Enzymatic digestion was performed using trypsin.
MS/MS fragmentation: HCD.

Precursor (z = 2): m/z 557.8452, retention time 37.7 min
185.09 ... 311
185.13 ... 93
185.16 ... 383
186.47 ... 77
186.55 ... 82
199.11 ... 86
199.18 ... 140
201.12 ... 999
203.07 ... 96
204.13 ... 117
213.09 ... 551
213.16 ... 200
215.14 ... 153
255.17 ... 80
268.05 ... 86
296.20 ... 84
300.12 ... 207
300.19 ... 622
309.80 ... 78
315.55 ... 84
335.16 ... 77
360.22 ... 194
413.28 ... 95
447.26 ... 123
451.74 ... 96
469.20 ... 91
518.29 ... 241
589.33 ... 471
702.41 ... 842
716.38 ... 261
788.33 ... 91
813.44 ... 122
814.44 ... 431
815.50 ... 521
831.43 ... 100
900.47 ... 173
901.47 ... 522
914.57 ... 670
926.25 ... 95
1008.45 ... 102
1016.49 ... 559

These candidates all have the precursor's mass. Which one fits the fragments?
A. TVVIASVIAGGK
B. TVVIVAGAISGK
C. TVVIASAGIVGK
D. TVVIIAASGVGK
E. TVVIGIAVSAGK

Answer: D
b and y ions with a match: 7 for A, 7 for B, 7 for C, 11 for D and 7 for E.

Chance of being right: 0.99
Matched peaks: b2 = 201.12, y8 = 702.41, y10 = 914.57, b3 = 300.19, y9 = 815.50, y7 = 589.33, internal VI-CO = 185.16, y6 = 518.29, internal VI = 213.16, y4 = 360.22, y5 = 447.26, y2 = 204.13, b4 = 413.28, internal IA = 185.13